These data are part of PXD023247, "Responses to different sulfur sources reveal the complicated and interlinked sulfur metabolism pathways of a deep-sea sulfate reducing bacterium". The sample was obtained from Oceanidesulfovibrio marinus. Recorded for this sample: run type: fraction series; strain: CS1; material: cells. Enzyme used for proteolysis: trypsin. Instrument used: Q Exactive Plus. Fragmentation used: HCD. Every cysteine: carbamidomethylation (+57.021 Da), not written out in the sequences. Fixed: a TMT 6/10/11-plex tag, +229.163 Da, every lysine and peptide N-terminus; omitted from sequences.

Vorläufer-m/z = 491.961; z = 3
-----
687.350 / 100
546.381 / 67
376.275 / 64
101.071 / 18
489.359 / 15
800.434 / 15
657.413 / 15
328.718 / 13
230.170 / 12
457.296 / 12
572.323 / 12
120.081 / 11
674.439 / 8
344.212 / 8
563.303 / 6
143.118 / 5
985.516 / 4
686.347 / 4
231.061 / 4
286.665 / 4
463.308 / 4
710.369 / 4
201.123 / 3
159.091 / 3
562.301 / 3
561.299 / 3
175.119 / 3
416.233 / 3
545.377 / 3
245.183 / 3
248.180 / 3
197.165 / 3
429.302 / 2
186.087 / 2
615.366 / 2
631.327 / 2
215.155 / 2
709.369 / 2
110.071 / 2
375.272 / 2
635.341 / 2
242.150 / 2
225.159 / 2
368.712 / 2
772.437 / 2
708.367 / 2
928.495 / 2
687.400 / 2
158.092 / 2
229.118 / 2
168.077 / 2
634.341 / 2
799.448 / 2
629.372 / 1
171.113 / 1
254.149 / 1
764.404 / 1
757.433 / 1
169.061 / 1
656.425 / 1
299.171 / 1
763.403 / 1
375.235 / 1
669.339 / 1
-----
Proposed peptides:
  NIDDLQGLK (confidence 99%)
PTMs: only the fixed ones | Elemental formula: C59[13C]8H114N14[15N]2O20 | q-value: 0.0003 | Measured neutral mass: 1472.861 Da | Residues the ladder does not order: none
Assigned peaks: 101.071 immonium Q | 143.118 int GL-CO | 158.092 int QG-CO | 171.113 int GL | 186.087 int QG | 201.123 int ID-CO | 229.118 int ID | 230.170 intact tag | 231.061 int DD | 242.150 int LQ | 245.183 y2 2+ | 299.171 int LQG | 344.212 b1 | 376.275 y1 | 429.302 a2 | 457.296 b2 | 489.359 y2 | 546.381 y3 | 572.323 b3 | 656.425 y4-H2O | 657.413 y4-NH3 | 669.339 b4-H2O | 674.439 y4 | 687.350 b4 | 772.437 a5 | 800.434 b5 | 928.495 b6 | 985.516 b7
Probable co-eluting peptide: DAFAQFGEVTR (3+), giving 175.119 y1 | 375.235 y3 | 416.233 b2 | 561.299 y5 | 563.303 b3 | 634.341 b4 | 708.367 y6